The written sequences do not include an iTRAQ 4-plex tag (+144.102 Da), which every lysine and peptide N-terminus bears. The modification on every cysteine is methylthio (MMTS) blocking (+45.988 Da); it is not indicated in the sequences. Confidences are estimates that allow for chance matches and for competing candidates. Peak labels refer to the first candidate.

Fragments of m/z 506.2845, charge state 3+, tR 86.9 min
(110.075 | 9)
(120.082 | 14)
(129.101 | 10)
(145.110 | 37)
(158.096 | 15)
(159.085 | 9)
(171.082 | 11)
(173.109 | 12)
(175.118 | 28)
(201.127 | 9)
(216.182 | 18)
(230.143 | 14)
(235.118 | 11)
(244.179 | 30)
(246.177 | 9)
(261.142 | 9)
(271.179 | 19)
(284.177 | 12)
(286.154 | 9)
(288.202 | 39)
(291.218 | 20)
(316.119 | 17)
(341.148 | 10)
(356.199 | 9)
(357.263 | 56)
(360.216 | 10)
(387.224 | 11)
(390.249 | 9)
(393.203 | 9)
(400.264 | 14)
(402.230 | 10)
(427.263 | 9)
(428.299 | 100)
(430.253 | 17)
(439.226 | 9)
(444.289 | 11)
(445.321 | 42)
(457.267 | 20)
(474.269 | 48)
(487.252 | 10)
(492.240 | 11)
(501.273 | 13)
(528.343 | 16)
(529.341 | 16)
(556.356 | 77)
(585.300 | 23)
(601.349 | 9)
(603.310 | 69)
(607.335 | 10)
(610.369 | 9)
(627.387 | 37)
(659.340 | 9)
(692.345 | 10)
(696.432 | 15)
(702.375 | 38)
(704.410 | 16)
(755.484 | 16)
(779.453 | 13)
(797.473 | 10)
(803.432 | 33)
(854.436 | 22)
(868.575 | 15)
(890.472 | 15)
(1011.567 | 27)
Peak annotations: 175.12 [y1] | 288.20 [y2] | 474.27 [y4] | 603.31 [y5] | 702.38 [y6] | 803.43 [y7] | 890.47 [y8] | 244.18 [b1] | 357.26 [b2] | 428.30 [b3] | 556.36 [b4] | 627.39 [b5] | 271.18 [y2-NH3] | 585.30 [y5-H2O] | 610.37 [b5-NH3] | 797.47 [b7-H2O] | 216.18 [a1] | 145.11 [intact tag]
Sequences that fit: {"VLAQASTVEGELR": 0.99}
Monoisotopic mass: 1515.8379 Da
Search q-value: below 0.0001
Species: Acidithiobacillus ferrooxidans

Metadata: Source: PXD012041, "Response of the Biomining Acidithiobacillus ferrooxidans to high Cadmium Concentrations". The sample is from Acidithiobacillus ferrooxidans ATCC 53993. Sample details: strain: ATCC 53993; material: cells; itraq mix: control (114), adapted to 100 mM CdSO4 (115), 60 min shock in 75 mM CdSO4 (116). Cleavage enzyme: trypsin. What were the spectra measured on? TripleTOF 5600.